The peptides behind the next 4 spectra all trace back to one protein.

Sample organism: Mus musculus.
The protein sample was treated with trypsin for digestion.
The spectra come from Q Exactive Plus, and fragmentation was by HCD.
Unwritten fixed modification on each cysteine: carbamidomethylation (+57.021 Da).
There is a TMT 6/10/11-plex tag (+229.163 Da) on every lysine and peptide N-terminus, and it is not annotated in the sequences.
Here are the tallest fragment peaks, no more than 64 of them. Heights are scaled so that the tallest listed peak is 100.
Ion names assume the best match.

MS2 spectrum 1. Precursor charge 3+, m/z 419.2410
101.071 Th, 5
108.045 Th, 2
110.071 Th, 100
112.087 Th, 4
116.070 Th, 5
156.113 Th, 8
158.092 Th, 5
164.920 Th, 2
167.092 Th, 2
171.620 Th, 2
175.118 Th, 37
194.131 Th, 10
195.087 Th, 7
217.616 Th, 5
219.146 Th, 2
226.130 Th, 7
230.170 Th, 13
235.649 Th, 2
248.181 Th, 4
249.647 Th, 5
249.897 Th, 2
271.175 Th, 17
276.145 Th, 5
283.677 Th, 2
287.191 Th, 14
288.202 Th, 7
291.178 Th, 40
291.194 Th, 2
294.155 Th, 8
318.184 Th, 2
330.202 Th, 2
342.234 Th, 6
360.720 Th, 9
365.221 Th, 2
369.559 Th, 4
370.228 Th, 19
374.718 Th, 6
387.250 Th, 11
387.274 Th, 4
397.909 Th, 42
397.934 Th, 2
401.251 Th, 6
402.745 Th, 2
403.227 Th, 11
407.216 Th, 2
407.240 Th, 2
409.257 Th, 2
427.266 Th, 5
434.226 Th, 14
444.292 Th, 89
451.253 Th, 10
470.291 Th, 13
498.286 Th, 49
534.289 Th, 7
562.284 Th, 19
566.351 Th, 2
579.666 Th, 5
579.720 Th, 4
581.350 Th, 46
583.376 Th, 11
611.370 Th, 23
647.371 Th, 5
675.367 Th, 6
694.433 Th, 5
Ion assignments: 175.12 -> y1 +R; 288.20 -> y2 +L; 387.27 -> y3 +V; 444.29 -> y4 +G; 581.35 -> y5 +H; 291.18 -> y5 2+; 694.43 -> y6 +L; 287.19 -> b1 +G; 434.23 -> b2 +M(+15.99); 562.28 -> b3 +Q; 675.37 -> b4 +L; 158.09 -> y1-NH3; 271.18 -> y2-NH3; 427.27 -> y4-NH3; 370.23 -> b2-CH4SO; 498.29 -> b3-CH4SO; 611.37 -> b4-CH4SO; 534.29 -> a3; 647.37 -> a4; 397.91 -> prec-CH4SO 3+; 167.09 -> internal-HG-CO; 195.09 -> internal-HG; 294.16 -> internal-HGV; 407.24 -> internal-LHGV; 101.07 -> imm(Q); 110.07 -> imm(H); 112.09 -> imm(R-NH3); 230.17 -> tag ion
Sequences that fit:
1. GM(+15.99)QLHGVLR (confidence 99%)

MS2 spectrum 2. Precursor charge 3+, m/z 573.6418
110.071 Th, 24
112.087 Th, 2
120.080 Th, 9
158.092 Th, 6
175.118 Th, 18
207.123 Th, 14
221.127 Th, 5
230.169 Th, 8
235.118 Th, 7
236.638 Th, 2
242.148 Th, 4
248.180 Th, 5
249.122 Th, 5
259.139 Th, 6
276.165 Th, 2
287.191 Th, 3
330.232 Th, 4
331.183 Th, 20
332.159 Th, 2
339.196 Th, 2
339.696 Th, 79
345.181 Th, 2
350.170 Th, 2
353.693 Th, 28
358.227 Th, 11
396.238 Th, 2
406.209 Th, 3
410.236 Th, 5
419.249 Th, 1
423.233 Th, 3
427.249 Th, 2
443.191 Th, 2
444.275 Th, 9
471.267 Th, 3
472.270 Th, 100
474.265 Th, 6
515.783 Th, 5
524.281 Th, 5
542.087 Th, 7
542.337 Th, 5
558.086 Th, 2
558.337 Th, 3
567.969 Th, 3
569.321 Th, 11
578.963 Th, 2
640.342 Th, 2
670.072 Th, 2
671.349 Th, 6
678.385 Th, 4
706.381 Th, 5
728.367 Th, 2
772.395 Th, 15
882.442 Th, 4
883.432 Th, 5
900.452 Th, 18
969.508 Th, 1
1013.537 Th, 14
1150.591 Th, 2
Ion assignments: 175.12 -> y1 +R; 276.17 -> y2 +T; 423.23 -> y3 +F; 524.28 -> y4 +T; 671.35 -> y5 +F; 772.40 -> y6 +T; 900.45 -> y7 +Q; 1013.54 -> y8 +L; 1150.59 -> y9 +H; 287.19 -> b1 +G; 358.23 -> b2 +A; 472.27 -> b3 +N; 569.32 -> b4 +P; 706.38 -> b5 +H; 353.69 -> b5 2+; 410.24 -> b6 2+ +L; 474.27 -> b7 2+ +Q; 158.09 -> y1-NH3; 259.14 -> y2-NH3; 406.21 -> y3-NH3; 882.44 -> y7-H2O; 883.43 -> y7-NH3; 345.18 -> b5-NH3 2+; 515.78 -> b8-H2O 2+; 330.23 -> a2; 444.28 -> a3; 678.39 -> a5; 567.97 -> prec-NH3 3+; 207.12 -> internal-PH-CO; 221.13 -> internal-TF-CO; 235.12 -> internal-PH; 242.15 -> internal-LQ; 249.12 -> internal-TF; 332.16 -> internal-TFT-H2O; 350.17 -> internal-TFT; 110.07 -> imm(H); 112.09 -> imm(R-NH3); 120.08 -> imm(F); 230.17 -> tag ion
Sequences that fit:
1. GANPHLQTFTFTR (confidence 99%)

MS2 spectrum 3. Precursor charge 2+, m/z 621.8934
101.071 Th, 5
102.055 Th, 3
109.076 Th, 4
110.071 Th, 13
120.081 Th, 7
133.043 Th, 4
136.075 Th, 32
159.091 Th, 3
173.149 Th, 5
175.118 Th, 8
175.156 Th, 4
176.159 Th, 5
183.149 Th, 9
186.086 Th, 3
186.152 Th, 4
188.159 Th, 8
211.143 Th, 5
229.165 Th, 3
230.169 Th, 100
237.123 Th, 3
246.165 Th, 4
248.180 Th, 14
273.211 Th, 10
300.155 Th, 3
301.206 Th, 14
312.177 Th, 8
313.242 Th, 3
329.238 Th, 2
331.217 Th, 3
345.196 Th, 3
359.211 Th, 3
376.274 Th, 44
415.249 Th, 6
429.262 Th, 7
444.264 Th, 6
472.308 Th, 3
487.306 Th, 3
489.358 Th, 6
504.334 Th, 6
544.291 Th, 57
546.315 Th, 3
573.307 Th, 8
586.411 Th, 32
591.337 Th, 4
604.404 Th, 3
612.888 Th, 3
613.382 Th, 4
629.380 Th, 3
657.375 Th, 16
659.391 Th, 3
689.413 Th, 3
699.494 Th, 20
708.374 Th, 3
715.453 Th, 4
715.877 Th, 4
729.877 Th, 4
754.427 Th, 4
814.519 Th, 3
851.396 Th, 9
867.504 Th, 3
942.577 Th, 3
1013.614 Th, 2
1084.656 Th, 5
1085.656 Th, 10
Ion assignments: 376.27 -> y1 +K; 489.36 -> y2 +L; 586.41 -> y3 +P; 699.49 -> y4 +L; 814.52 -> y5 +D; 942.58 -> y6 +Q; 301.21 -> b1 +A; 429.26 -> b2 +Q; 544.29 -> b3 +D; 657.38 -> b4 +L; 754.43 -> b5 +P; 867.50 -> b6 +L; 273.21 -> a1; 629.38 -> a4; 612.89 -> prec-H2O 2+; 613.38 -> prec-NH3 2+; 101.07 -> imm(Q); 230.17 -> tag ion
Sequences that fit:
1. AQDLPLK (confidence 99%)

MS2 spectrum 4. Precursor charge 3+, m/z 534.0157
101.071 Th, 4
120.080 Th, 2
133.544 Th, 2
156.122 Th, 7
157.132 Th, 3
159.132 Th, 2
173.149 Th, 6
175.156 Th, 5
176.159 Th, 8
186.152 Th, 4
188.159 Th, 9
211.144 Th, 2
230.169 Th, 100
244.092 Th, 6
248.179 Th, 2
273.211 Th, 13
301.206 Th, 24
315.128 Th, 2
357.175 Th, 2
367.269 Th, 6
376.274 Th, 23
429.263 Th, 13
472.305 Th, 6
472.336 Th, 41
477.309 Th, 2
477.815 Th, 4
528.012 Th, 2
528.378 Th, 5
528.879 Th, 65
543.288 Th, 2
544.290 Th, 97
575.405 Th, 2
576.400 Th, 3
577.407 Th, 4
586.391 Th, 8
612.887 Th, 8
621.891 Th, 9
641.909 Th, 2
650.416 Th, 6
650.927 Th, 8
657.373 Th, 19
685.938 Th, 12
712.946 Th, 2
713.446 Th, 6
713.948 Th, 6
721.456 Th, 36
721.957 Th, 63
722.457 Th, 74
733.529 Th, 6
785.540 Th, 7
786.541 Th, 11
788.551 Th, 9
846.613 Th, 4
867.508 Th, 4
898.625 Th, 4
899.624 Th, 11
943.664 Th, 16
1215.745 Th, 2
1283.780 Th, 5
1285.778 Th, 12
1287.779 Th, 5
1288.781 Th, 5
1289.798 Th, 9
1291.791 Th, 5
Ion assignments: 376.27 -> y1 +K; 733.53 -> y2 +K; 367.27 -> y2 2+; 846.61 -> y3 +L; 943.66 -> y4 +P; 472.34 -> y4 2+; 528.88 -> y5 2+ +L; 586.39 -> y6 2+ +D; 650.42 -> y7 2+ +Q; 301.21 -> b1 +A; 429.26 -> b2 +Q; 544.29 -> b3 +D; 657.37 -> b4 +L; 867.51 -> b6 +PL; 612.89 -> b7 2+ +K; 641.91 -> y7-NH3 2+; 273.21 -> a1; 528.01 -> prec-H2O 3+; 211.14 -> internal-LP; 244.09 -> internal-QD; 357.18 -> internal-QDL; 101.07 -> imm(Q); 230.17 -> tag ion
Sequences that fit:
1. AQDLPLKK (confidence 99%)

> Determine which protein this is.
Extended synaptotagmin-1 (Esyt1, Q3U7R1).

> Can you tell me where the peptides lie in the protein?
GANPHLQTFTFTR (161-173), GMQLHGVLR (226-234), AQDLPLK (477-483), AQDLPLKK (477-484).

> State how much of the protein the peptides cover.
The peptides cover 30 of the 1092 residues, i.e. 3%.